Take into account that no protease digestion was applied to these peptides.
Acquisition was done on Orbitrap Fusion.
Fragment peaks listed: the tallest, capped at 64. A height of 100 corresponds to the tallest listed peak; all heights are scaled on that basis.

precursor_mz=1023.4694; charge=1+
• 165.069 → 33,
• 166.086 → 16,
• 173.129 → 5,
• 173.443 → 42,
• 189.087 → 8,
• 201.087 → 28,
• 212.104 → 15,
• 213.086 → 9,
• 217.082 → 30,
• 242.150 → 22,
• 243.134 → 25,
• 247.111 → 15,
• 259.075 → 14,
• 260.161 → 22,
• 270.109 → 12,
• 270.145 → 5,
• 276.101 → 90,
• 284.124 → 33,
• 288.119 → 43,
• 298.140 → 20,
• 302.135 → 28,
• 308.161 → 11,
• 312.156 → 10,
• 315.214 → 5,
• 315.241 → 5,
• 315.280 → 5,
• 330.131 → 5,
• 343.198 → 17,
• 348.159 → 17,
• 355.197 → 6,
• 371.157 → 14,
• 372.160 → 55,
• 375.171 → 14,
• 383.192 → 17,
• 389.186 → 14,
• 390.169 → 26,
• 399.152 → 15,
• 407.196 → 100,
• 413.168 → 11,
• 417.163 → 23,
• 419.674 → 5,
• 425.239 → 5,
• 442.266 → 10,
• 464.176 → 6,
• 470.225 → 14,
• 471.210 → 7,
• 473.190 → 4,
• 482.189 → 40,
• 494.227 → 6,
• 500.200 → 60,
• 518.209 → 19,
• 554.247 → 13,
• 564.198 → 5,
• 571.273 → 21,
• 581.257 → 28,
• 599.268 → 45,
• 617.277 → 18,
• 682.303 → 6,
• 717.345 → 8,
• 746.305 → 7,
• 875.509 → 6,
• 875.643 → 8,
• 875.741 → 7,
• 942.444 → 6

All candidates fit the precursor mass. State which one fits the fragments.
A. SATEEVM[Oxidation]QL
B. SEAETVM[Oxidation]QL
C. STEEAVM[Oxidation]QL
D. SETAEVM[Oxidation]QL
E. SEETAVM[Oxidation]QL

B. Looking at matched b and y ions, we get 4 for A, 7 for B, 5 for C, 5 for D and 5 for E.

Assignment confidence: very strong
Identified fragments: 189.087 is a2 | 217.082 is b2 | 242.150 is y2-H2O | 260.161 is y2 | 284.124 is int AET-H2O | 288.119 is b3 | 302.135 is int AET | 330.131 is int EAE | 343.198 is y3-CH4SO | 348.159 is int TVM[Oxidation] | 375.171 is int VM[Oxidation]Q | 389.186 is y3-H2O | 399.152 is b4-H2O | 407.196 is y3 | 417.163 is b4 | 442.266 is y4-CH4SO | 500.200 is b5-H2O | 518.209 is b5 | 599.268 is b6-H2O | 617.277 is b6 | 746.305 is b7-H2O